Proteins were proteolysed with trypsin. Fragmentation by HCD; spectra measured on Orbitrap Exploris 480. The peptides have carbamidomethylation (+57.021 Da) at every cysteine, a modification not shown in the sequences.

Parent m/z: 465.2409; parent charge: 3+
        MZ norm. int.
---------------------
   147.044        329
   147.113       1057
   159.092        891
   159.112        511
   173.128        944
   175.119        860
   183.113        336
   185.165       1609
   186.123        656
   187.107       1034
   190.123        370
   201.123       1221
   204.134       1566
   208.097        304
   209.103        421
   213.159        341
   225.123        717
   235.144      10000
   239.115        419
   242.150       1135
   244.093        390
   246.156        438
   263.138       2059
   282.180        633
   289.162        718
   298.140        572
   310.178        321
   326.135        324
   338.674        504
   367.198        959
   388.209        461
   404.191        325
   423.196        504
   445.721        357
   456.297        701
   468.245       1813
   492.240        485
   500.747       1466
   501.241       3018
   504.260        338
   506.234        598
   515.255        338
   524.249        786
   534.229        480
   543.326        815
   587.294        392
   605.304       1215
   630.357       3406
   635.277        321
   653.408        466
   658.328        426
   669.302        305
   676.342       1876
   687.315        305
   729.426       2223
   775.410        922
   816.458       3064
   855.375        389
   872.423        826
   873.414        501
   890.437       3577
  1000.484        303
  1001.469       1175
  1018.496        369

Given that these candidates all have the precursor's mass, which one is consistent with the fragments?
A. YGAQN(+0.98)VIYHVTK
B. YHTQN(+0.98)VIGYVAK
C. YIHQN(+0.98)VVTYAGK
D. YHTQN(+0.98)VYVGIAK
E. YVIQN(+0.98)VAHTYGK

E fits best. Number of matched b and y ions: 2 for A, 2 for B, 2 for C, 1 for D and 13 for E.

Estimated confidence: almost certain
Fragment annotation: 235.144 (a2+), 890.437 (y8+), 501.241 (y9-NH3++), 263.138 (b2+), 676.342 (y6+), 468.245 (y4+), 185.165 (VI-CO internal), 204.134 (y2+), 500.747 (y9-H2O++), 605.304 (y5+), 1001.469 (y9-NH3+), 242.150 (IQ internal), 147.113 (y1+), 187.107 (y2-NH3+), 367.198 (y3+), 775.410 (y7+), 872.423 (y8-H2O+), 186.123 (y2-H2O+), 338.674 (y6++), 423.196 (N(+0.98)VAH internal), 873.414 (y8-NH3+), 388.209 (y7++), 658.328 (y6-H2O+), 209.103 (AH internal), 239.115 (HT internal), 587.294 (y5-H2O+), 244.093 (QN(+0.98) internal), 1018.496 (y9+), 445.721 (y8++), 213.159 (VI internal), 1000.484 (y9-H2O+)